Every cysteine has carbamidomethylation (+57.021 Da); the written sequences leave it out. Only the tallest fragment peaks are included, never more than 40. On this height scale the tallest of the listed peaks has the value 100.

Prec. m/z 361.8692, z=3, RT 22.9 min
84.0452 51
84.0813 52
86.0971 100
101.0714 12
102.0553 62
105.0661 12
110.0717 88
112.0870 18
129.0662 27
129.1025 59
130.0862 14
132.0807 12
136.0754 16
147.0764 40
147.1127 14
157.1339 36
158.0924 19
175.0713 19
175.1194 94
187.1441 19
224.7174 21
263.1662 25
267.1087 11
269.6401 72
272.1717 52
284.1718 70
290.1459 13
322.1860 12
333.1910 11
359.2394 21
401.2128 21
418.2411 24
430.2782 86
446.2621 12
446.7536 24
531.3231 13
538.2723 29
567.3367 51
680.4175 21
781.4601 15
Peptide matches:
1) SSQTLHAALR [99%]
Calculated monoisotopic mass: 1082.5833 Da; Source protein: Fructose-bisphosphate aldolase (fbaA, A0ABY6I8X1); Position in protein: 30-39; Precursor neutral mass: 1082.586 Da; Termini: one end was not made by the enzyme
Ions assigned:
84.0452 → Imm-Q-17
86.0971 → Imm-L/I
101.0714 → Imm-Q
110.0717 → Imm-H
112.0870 → Imm-R-17
147.0764 → a2
158.0924 → y1-17
175.0713 → b2
175.1194 → y1
284.1718 → y5^2+
322.1860 → LHA internal
359.2394 → y3
430.2782 → y4
446.2621 → y8-18^2+
446.7536 → y8-17^2+
567.3367 → y5
680.4175 → y6
781.4601 → y7

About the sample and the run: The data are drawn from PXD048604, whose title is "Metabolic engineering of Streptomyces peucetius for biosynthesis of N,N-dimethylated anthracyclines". Sample from Streptomyces peucetius subsp. caesius. The peptides result from digestion with trypsin. Note that the data were acquired on Q Exactive HF with HCD fragmentation.